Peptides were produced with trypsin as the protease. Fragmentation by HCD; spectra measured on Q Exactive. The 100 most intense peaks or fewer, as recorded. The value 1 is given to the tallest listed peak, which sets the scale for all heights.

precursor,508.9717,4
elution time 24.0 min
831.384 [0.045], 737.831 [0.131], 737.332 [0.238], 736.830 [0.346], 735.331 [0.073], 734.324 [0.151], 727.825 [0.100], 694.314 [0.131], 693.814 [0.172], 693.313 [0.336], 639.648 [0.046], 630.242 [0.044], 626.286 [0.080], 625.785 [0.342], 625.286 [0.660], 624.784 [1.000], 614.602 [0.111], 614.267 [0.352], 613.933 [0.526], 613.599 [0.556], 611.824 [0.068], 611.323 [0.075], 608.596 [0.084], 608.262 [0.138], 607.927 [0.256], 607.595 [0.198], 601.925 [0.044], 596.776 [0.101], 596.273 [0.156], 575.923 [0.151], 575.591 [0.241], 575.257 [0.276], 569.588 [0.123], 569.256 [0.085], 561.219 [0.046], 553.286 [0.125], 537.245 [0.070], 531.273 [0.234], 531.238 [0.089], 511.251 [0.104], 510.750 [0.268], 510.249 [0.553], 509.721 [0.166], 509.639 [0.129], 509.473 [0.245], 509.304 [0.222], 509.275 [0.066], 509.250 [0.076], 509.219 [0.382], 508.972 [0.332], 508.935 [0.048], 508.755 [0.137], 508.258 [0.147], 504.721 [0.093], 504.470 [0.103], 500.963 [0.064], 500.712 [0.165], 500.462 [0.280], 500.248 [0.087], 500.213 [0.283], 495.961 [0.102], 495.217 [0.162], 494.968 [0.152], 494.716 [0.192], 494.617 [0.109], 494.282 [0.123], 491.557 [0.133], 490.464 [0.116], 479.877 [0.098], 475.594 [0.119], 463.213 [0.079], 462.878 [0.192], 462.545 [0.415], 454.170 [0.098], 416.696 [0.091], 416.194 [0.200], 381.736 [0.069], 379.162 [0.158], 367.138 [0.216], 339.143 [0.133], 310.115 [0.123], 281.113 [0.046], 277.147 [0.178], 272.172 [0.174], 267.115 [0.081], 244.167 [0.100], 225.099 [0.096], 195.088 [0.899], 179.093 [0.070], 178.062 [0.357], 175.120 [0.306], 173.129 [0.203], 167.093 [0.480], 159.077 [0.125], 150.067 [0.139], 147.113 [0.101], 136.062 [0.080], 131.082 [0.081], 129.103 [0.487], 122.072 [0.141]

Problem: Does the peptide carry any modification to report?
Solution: Yes. What should be reported: carbamidomethylation on C18.

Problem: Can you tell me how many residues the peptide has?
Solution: 19 residues in total.

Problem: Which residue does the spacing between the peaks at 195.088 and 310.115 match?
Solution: The separation is 115.027, consistent with aspartate (D) at residue mass 115.027.

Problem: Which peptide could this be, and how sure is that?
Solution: GHDGGHSHGGDMSNRPVC[Carbamidomethyl]R
Assignment confidence: 0.99

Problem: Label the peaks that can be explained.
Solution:
624.784	y11++
195.088	b2
625.286	y11++ iso1
613.599	y17+++
613.933	y17+++ iso1
167.093	a2
462.545	y12+++
509.219	p++++ iso1
614.267	y17+++ iso2
736.830	y13++
625.785	y11++ iso2
693.313	y12++
508.972	p++++
175.120	y1
575.257	y16+++
575.591	y16+++ iso1
737.332	y13++ iso1
531.273	y4
367.138	b4
494.716	y18++++
462.878	y12+++ iso1
693.814	y12++ iso1
495.217	y18++++ iso2
596.273	y10++
494.968	y18++++ iso1
575.923	y16+++ iso2
339.143	a4
491.557	y13+++
694.314	y12++ iso2
737.831	y13++ iso2
310.115	b3
614.602	y17+++ iso3
504.470	p-H2O++++
596.776	y10++ iso1
727.825	y13-H2O++
225.099	internal HS
504.721	p-H2O++++ iso1
626.286	y11++ iso3
463.213	y12+++ iso2
537.245	y14+++
281.113	b6++
561.219	b6
630.242	b7-H2O